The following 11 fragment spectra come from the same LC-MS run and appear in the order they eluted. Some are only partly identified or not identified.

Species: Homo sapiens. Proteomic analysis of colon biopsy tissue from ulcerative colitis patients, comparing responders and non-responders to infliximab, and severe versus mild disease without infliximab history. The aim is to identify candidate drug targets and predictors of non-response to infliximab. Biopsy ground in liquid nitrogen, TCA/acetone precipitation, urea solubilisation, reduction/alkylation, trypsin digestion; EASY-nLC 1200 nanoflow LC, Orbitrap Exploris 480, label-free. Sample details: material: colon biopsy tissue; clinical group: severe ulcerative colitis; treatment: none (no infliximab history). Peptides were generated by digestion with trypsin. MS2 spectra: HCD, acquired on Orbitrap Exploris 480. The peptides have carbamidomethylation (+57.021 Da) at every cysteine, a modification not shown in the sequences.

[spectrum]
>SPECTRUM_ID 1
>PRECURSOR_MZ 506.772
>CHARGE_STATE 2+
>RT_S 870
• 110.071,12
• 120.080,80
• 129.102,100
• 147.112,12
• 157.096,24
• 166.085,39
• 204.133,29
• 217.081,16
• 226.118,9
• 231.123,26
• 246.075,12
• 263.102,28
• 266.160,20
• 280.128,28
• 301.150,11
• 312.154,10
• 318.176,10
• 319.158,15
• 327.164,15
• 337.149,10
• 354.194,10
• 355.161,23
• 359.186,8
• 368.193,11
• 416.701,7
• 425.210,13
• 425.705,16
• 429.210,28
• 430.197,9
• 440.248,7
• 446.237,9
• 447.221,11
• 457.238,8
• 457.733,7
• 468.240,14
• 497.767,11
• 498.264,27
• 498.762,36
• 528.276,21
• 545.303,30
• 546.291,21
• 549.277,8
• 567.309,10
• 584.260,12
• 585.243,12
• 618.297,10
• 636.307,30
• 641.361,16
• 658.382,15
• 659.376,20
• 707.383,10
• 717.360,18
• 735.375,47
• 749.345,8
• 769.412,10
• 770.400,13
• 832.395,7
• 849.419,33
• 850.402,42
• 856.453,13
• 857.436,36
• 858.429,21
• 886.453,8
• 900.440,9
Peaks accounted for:
m/z 129.102: a2
m/z 147.112: y1
m/z 157.096: b2
m/z 204.133: y2
m/z 226.118: b3-H2O
m/z 301.150: y3-NH3
m/z 312.154: internal SE[Dehydrated]I
m/z 318.176: y3
m/z 327.164: a4
m/z 337.149: b4-H2O
m/z 355.161: b4
m/z 429.210: y4-NH3
m/z 440.248: a5
m/z 446.237: y4
m/z 468.240: b5
m/z 497.767: precursor-H2O^2
m/z 498.264: precursor-NH3^2
m/z 528.276: y5-NH3
m/z 545.303: y5
m/z 567.309: b6
m/z 641.361: y6-NH3
m/z 658.382: y6
m/z 769.412: y7
m/z 849.419: b9-NH3
m/z 856.453: y8
Best candidate: GVSE[Dehydrated]IVQNGK (prob. 60%); GVS[Dehydrated]EIVQNGK (prob. 30%)

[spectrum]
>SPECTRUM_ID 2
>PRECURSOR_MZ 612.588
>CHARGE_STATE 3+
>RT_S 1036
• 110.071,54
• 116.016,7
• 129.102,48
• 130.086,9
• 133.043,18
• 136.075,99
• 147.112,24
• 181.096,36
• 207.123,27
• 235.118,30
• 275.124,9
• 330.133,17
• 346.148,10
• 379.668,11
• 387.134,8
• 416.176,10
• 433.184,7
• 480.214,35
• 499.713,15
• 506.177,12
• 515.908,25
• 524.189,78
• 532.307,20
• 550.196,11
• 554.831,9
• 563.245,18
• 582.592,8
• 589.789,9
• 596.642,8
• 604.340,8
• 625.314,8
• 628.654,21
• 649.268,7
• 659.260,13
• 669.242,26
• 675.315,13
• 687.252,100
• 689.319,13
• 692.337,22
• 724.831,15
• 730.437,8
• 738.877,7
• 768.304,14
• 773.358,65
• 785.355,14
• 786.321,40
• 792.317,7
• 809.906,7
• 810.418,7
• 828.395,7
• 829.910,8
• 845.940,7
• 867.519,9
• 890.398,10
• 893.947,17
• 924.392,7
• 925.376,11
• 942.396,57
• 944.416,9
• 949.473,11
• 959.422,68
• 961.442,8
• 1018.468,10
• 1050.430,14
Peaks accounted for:
m/z 110.071: Imm-H
m/z 129.102: y1-H2O
m/z 130.086: y1-NH3
m/z 133.043: Imm-C(cam)
m/z 136.075: Imm-Y
m/z 147.112: y1
m/z 207.123: a2
m/z 235.118: b2
m/z 346.148: b3-H2O
m/z 387.134: internal PEC
m/z 506.177: b4-H2O
m/z 524.189: b4
m/z 532.307: y5
m/z 550.196: internal PECY
m/z 659.260: a5
m/z 669.242: b5-H2O
m/z 675.315: y6-NH3
m/z 687.252: b5
m/z 692.337: y6
m/z 768.304: b6-H2O
m/z 786.321: b6
m/z 792.317: y13-H2O^2
m/z 890.398: y8
m/z 1050.430: y9
Best candidate: HPECYVCT[Dehydrated]DCGTNLK (prob. 50%); HPECYVCTD[Dehydrated]CGTNLK (prob. 40%)

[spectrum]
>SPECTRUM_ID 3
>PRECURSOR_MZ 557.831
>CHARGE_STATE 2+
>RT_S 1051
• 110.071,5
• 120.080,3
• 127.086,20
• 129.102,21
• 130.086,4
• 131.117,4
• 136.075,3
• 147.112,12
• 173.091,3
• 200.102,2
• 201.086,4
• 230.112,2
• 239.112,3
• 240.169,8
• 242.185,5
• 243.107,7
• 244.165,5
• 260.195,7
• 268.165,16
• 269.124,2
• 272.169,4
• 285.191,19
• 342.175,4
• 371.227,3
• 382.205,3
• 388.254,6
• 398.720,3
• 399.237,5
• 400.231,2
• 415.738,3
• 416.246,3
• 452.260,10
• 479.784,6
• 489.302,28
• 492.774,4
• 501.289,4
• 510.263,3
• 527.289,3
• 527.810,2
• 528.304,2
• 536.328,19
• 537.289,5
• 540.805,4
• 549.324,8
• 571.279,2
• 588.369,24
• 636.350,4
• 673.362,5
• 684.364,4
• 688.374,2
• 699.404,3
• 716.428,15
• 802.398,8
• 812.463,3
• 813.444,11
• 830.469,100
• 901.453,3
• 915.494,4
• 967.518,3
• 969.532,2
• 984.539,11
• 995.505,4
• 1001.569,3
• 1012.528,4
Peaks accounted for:
m/z 129.102: y1-H2O
m/z 130.086: y1-NH3
m/z 147.112: y1
m/z 230.112: internal TQ
m/z 242.185: y2-H2O
m/z 243.107: internal NQ
m/z 260.195: y2
m/z 268.165: b2-NH3
m/z 285.191: b2
m/z 342.175: internal NQV
m/z 371.227: y3-NH3
m/z 382.205: b3-NH3
m/z 388.254: y3
m/z 399.237: b3
m/z 415.738: y7^2
m/z 489.302: y4
m/z 492.774: y8-NH3^2
m/z 501.289: y8^2
m/z 510.263: b4-NH3
m/z 527.289: b4
m/z 588.369: y5
m/z 699.404: y6-NH3
m/z 716.428: y6
m/z 812.463: y7-H2O
m/z 813.444: y7-NH3
m/z 830.469: y7
m/z 984.539: y8-NH3
m/z 1001.569: y8
Best candidate: LK[Carbamyl]NQVTQLK (prob. 90%)

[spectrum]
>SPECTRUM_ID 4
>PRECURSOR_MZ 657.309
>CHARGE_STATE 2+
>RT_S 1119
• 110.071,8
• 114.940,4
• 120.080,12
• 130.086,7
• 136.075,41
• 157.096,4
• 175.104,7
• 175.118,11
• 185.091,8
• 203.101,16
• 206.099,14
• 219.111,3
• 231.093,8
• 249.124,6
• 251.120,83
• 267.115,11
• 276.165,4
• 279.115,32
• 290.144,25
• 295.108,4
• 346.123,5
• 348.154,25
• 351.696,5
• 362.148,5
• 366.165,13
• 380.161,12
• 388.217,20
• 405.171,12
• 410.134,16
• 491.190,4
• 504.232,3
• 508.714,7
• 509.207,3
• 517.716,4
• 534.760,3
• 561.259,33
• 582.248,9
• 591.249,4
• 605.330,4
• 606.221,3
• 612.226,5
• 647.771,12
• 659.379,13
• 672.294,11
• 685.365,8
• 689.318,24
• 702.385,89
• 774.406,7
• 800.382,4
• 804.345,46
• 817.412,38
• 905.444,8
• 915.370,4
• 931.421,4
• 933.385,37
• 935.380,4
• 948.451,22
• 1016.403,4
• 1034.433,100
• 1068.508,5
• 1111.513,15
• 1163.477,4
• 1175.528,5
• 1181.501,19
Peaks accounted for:
m/z 136.075: Imm-Y
m/z 175.104: a2
m/z 175.118: y1
m/z 185.091: b2-H2O
m/z 203.101: b2
m/z 276.165: y2
m/z 348.154: b3-H2O
m/z 351.696: y6^2
m/z 366.165: b3
m/z 410.134: internal YMD
m/z 605.330: y5
m/z 612.226: b5
m/z 685.365: y6-NH3
m/z 702.385: y6
m/z 800.382: y7-NH3
m/z 817.412: y7
m/z 931.421: y8-NH3
m/z 948.451: y8
m/z 1111.513: y9
Best candidate: TTYMDPTGK[Carbamyl]TR (prob. 90%)

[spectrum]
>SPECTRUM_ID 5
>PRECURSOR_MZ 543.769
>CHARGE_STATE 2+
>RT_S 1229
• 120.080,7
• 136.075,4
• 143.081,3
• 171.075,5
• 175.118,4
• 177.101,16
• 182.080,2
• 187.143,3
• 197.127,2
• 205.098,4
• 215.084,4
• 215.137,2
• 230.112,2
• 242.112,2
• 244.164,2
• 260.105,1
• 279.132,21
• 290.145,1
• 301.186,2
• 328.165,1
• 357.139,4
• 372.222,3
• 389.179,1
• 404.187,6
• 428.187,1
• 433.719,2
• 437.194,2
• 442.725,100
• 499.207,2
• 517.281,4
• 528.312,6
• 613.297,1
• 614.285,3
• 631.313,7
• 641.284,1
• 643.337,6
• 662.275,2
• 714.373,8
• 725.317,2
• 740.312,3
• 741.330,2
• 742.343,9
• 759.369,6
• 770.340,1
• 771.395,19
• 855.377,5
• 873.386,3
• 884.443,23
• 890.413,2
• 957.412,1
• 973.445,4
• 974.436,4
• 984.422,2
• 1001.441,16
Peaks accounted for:
m/z 175.118: y1
m/z 197.127: b2
m/z 290.145: y2
m/z 328.165: b3
m/z 404.187: y3
m/z 437.194: y7-NH3^2
m/z 613.297: y5-H2O
m/z 614.285: y5-NH3
m/z 631.313: y5
m/z 742.343: y6-NH3
m/z 759.369: y6
m/z 873.386: y7-NH3
m/z 890.413: y7
m/z 973.445: y8
Best candidate: IT[Dehydrated]MQNLNDR (prob. 45%); LT[Dehydrated]MQNLNDR (prob. 45%)

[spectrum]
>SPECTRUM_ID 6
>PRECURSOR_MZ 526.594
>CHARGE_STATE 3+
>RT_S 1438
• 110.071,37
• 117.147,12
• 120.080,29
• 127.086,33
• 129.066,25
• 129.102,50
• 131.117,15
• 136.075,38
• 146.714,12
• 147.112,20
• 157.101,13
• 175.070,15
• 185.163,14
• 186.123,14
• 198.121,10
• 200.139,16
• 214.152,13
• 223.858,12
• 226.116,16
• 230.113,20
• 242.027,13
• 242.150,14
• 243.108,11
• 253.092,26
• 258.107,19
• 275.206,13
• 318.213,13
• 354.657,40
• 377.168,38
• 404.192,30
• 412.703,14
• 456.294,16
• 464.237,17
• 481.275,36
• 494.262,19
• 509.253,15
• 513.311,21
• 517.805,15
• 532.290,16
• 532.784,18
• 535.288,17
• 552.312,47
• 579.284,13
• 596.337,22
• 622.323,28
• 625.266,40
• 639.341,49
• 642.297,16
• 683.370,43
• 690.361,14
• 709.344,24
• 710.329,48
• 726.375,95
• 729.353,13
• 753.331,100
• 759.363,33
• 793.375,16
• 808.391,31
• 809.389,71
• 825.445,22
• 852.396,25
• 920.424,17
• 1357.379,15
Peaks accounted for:
m/z 110.071: Imm-H
m/z 129.102: y1-H2O
m/z 136.075: Imm-Y
m/z 147.112: y1
m/z 318.213: y2
m/z 377.168: b6^2
m/z 481.275: y3
m/z 535.288: y4-NH3
m/z 552.312: y4
m/z 622.323: y5-NH3
m/z 625.266: b5
m/z 639.341: y5
m/z 709.344: y6-NH3
m/z 726.375: y6
m/z 753.331: b6
m/z 825.445: y7
m/z 852.396: b7
Best candidate: SWHDVQVSSAYK[Carbamyl]K (prob. 90%)

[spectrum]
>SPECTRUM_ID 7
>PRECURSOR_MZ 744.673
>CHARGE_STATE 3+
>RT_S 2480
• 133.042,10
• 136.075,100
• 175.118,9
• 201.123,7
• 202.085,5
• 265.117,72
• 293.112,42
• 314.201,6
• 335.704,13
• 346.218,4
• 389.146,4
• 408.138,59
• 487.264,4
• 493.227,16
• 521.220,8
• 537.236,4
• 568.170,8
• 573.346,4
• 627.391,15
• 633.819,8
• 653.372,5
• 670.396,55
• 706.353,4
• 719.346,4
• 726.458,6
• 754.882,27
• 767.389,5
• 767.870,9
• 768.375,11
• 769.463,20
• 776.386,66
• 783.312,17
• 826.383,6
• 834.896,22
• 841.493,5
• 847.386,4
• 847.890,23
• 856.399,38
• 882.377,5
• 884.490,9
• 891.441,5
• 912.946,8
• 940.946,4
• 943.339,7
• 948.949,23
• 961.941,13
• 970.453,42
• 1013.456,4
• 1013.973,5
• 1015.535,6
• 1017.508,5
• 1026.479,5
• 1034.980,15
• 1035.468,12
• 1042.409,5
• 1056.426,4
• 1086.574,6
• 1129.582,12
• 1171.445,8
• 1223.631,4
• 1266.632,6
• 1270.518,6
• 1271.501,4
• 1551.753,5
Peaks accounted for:
m/z 133.042: Imm-C(cam)
m/z 136.075: Imm-Y
m/z 175.118: y1
m/z 265.117: a2
m/z 293.112: b2
m/z 335.704: y5^2
m/z 346.218: y2
m/z 389.146: internal DIC
m/z 408.138: b3
m/z 493.227: a4
m/z 521.220: b4
m/z 537.236: internal PSTHN
m/z 573.346: y4
m/z 633.819: y10^2
m/z 653.372: y5-NH3
m/z 670.396: y5
m/z 719.346: y12-NH3^2
m/z 767.389: y13-H2O^2
m/z 767.870: y13-NH3^2
m/z 768.375: y13-NH3^2+i
m/z 769.463: y6
m/z 776.386: y13^2
m/z 847.386: y14-H2O^2
m/z 847.890: y14-NH3^2
m/z 856.399: y14^2
m/z 884.490: y7
m/z 912.946: y15^2
m/z 961.941: y16-NH3^2
m/z 970.453: y16^2
m/z 1015.535: y8
m/z 1034.980: y17^2
m/z 1129.582: y9
m/z 1266.632: y10
m/z 1551.753: y13
Best candidate: YEDICPSTHNMDVPNIK[Carbamyl]R (prob. 90%)

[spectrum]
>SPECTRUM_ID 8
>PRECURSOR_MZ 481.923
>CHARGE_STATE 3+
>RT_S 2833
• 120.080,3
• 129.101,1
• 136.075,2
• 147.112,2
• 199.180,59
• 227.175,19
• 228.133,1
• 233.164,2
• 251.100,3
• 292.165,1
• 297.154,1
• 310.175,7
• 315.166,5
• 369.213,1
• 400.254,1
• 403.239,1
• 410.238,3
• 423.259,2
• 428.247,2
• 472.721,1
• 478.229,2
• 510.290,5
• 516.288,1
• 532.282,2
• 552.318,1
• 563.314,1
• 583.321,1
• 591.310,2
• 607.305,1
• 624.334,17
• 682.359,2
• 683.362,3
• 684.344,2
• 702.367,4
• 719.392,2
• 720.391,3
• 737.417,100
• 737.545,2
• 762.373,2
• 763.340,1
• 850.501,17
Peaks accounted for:
m/z 403.239: y3
m/z 532.282: y4
m/z 583.321: b5
m/z 762.373: y6
Best candidate: VWSPLVTEEGK[Carbamyl]R (prob. 40%)

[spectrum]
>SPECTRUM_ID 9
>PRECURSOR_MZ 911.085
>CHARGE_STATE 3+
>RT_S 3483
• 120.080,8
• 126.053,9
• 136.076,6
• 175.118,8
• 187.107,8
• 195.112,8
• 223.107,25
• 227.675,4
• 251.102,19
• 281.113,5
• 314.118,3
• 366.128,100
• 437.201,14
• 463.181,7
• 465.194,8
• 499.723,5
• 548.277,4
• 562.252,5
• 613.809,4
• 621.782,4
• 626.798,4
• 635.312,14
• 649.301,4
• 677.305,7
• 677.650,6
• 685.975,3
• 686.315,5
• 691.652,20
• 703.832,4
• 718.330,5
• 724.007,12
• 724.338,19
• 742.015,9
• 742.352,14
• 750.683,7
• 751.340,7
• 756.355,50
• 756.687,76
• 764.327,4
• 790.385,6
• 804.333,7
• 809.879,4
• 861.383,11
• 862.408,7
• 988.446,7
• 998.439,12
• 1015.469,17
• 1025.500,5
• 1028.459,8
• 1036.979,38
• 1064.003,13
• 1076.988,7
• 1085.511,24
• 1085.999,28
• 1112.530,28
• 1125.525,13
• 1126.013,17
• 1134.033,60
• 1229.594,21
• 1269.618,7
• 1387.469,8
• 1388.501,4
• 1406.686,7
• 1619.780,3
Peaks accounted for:
m/z 120.080: Imm-F
m/z 136.076: Imm-Y
m/z 175.118: y1
m/z 195.112: internal PP
m/z 223.107: a2
m/z 251.102: b2
m/z 366.128: b3
m/z 437.201: a4
m/z 465.194: b4
m/z 548.277: y4
m/z 562.252: b5
m/z 626.798: y10-NH3^2
m/z 635.312: y10^2
m/z 649.301: internal PPPPME
m/z 703.832: y11^2
m/z 756.355: b7
m/z 809.879: y13^2
m/z 988.446: y16^2
m/z 1025.500: y8
m/z 1028.459: y17-NH3^2
m/z 1036.979: y17^2
m/z 1076.988: y18-NH3^2
m/z 1085.511: y18^2
m/z 1125.525: y19-NH3^2
m/z 1134.033: y19^2
m/z 1269.618: y10
m/z 1406.686: y11
Best candidate: SYDVPPPPMEPDHPFYSNISK[Carbamyl]DR (prob. 55%)

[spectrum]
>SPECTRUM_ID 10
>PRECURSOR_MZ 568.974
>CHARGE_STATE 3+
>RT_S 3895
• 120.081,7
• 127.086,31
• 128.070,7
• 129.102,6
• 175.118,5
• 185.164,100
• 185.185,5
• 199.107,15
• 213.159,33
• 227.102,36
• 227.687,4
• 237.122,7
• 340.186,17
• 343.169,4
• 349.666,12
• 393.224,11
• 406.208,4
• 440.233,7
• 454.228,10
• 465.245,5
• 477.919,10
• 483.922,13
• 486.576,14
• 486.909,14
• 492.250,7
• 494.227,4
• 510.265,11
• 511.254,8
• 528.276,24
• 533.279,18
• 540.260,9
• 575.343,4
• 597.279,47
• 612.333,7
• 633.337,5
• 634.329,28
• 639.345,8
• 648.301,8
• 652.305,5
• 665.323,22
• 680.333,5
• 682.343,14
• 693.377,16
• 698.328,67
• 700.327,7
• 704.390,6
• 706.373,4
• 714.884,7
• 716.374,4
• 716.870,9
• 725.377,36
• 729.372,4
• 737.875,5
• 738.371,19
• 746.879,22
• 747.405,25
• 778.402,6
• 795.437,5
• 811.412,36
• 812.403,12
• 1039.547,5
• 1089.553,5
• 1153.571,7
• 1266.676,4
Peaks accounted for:
m/z 120.081: Imm-F
m/z 175.118: y1
m/z 185.164: a2
m/z 199.107: internal PE-CO
m/z 213.159: b2
m/z 227.102: internal PE
m/z 340.186: internal IPE
m/z 343.169: internal NGK[Carbamyl]
m/z 349.666: y6^2
m/z 393.224: y3
m/z 406.208: y7^2
m/z 454.228: internal PELN
m/z 533.279: y5-CH4SO
m/z 540.260: y4
m/z 597.279: y5
m/z 634.329: y6-CH4SO
m/z 698.328: y6
m/z 706.373: b7-NH3
m/z 714.884: y13-CH4SO^2
m/z 737.875: y13-H2O^2
m/z 738.371: y13-NH3^2
m/z 746.879: y13^2
m/z 811.412: y7
m/z 1039.547: y9
m/z 1153.571: y10
m/z 1266.676: y11
Best candidate: VIPELNGK[Carbamyl]LTGM[Oxidation]AFR (prob. 90%)

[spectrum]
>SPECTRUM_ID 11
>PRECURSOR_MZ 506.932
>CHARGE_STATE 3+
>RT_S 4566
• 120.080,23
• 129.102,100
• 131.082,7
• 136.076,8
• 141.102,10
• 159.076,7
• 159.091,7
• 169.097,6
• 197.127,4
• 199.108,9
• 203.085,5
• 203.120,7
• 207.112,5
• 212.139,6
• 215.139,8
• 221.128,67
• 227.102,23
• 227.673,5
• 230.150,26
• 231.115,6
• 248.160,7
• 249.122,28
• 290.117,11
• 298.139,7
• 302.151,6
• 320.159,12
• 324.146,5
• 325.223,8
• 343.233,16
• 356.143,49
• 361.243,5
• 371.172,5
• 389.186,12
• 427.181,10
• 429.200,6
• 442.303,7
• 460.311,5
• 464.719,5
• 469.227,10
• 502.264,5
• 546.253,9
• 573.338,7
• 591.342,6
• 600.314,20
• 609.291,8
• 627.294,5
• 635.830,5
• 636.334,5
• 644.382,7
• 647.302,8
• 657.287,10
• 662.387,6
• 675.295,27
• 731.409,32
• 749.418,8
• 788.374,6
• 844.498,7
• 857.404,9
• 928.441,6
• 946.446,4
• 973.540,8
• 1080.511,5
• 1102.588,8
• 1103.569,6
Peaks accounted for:
m/z 120.080: Imm-F
m/z 129.102: y1-H2O
m/z 131.082: internal SA-CO
m/z 141.102: internal AP-CO
m/z 159.076: internal SA
m/z 169.097: internal AP
m/z 197.127: internal LT[Dehydrated]
m/z 199.108: internal PE-CO
m/z 203.085: internal AM
m/z 212.139: y2-H2O
m/z 221.128: a2
m/z 227.102: internal PE
m/z 230.150: y2
m/z 231.115: b2-H2O
m/z 249.122: b2
m/z 290.117: internal SAM
m/z 298.139: internal APE
m/z 302.151: b3-H2O
m/z 320.159: b3
m/z 325.223: y3-H2O
m/z 343.233: y3
m/z 356.143: internal PEE
m/z 389.186: internal SAMV
m/z 427.181: internal APEE
m/z 442.303: y4
m/z 469.227: internal PEEI
m/z 546.253: b5
m/z 573.338: y5
m/z 600.314: y11^2
m/z 627.294: internal PEEISA
m/z 635.830: y12^2
m/z 636.334: y12^2+i
m/z 644.382: y6
m/z 647.302: a6
m/z 657.287: b6-H2O
m/z 675.295: b6
m/z 731.409: y7
m/z 788.374: b7
m/z 844.498: y8
m/z 857.404: b8-H2O
m/z 928.441: b9-H2O
m/z 946.446: b9
m/z 973.540: y9
m/z 1102.588: y10
Best candidate: TFAPEEISAMVLT[Dehydrated]K (prob. 75%); TFAPEEIS[Dehydrated]AMVLTK (prob. 10%)